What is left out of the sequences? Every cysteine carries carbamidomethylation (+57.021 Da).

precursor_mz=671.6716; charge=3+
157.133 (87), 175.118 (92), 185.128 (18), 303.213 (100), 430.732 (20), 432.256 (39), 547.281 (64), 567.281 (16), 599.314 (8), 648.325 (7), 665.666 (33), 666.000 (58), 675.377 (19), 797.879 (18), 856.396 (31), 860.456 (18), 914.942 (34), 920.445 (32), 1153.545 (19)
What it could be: {"ALEERPAQEEGQKDEKR": "very high, 99%"}
Formula: C82H137N27O32
Monoisotopic mass: 2011.9923 Da
Order not fixed by the main ion series: A1-L2, E4-R5, P6-E10, G11-Q12
Identified fragments:
157.133 87 a2+
175.118 92 y1+
185.128 18 b2+
303.213 100 y2+
430.732 20 y7++
432.256 39 y3+
547.281 64 y4+
567.281 16 y14+++
599.314 8 b5+
648.325 7 ?
665.666 33 p-H2O+++
666.000 58 p-NH3+++
675.377 19 y5+
797.879 18 ?
856.396 31 ?
860.456 18 y7+
914.942 34 y15++
920.445 32 ?
1153.545 19 b10+

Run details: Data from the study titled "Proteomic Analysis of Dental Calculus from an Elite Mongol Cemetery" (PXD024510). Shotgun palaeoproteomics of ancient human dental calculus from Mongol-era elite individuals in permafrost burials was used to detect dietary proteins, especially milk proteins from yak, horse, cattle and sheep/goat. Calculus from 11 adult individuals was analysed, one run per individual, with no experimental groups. Experimental condition: organism: Homo sapiens; material: dental calculus (archaeological); extract: SP3 protein extraction, trypsin digest. The enzyme used for digestion was trypsin.